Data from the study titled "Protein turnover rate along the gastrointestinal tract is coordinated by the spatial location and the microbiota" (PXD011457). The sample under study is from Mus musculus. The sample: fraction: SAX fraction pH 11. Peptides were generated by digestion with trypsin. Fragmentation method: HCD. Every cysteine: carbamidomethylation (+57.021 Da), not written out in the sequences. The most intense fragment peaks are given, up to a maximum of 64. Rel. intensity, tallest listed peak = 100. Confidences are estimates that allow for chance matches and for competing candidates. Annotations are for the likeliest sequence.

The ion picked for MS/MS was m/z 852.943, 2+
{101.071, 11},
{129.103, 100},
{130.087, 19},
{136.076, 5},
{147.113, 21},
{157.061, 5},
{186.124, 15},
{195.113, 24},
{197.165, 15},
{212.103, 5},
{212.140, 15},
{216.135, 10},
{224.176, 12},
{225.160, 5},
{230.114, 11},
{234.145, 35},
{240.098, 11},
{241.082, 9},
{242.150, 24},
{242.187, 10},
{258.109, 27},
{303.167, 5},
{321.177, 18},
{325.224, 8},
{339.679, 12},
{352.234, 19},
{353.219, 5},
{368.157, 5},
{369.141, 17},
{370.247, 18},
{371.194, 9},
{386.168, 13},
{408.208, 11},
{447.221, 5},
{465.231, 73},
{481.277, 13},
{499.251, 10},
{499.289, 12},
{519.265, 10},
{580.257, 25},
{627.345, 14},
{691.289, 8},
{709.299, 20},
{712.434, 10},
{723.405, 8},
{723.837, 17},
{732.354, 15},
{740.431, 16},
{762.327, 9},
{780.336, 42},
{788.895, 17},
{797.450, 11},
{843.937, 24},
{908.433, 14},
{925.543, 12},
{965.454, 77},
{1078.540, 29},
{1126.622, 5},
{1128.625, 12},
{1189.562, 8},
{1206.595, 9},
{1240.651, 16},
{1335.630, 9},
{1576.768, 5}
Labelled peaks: 147.113 y1+ | 234.145 y2+ | 321.177 y3+ | 408.208 y4+ | 465.231 y5+ | 580.257 y6+ | 709.299 y7+ | 780.336 y8+ | 908.433 y9+ | 965.454 y10+ | 1078.540 y11+ | 1206.595 y12+ | 1335.630 y13+ | 732.354 y14++ | 1576.768 y15+ | 788.895 y15++ | 242.187 b2+ | 370.247 b3+ | 499.289 b4+ | 627.345 b5+ | 740.431 b6+ | 797.450 b7+ | 925.543 b8+ | 1240.651 b11+ | 129.103 y1-H2O+ | 130.087 y1-NH3+ | 216.135 y2-H2O+ | 303.167 y3-H2O+ | 447.221 y5-H2O+ | 691.289 y7-H2O+ | 762.327 y8-H2O+ | 1189.562 y12-NH3+ | 723.837 y14-NH3++ | 224.176 b2-H2O+ | 225.160 b2-NH3+ | 352.234 b3-H2O+ | 353.219 b3-NH3+ | 481.277 b4-H2O+ | 723.405 b6-NH3+ | 712.434 a6+ | 843.937 p-H2O++ | 186.124 int(GK) | 230.114 int(QE-CO) | 240.098 int(QE-H2O) | 242.150 int(LQ) | 258.109 int(QE) | 368.157 int(QEQ-H2O) | 371.194 int(LQE) | 386.168 int(QEQ) | 499.251 int(LQEQ) | 101.071 Imm-Q
Proposed sequence: KLQEQLGKAEDGSSSK
Estimated probability: 0.99
Mods: none
Calculated mass: 1703.8690 Da
Intensity explained: 87%
Bonds covered: 15 of 15